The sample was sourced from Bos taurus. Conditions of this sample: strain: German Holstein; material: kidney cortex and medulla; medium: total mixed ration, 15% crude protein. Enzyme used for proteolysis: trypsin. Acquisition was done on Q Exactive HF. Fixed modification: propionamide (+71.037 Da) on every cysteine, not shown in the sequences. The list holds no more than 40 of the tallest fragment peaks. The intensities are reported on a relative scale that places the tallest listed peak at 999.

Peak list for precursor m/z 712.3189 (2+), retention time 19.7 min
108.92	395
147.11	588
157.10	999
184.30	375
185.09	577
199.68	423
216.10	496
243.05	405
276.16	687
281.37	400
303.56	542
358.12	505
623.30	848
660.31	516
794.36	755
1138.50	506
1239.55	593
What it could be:
#1 SPTNTEGNP(+15.99)AYEK - 70%
Precursor neutral mass: 1422.623 Da
Fragment annotation:
  157.10 a2
  623.30 y5
  794.36 y7
  276.16 y2
  1239.55 y11
  147.11 y1
  185.09 b2
  1138.50 y10
  216.10 internal TN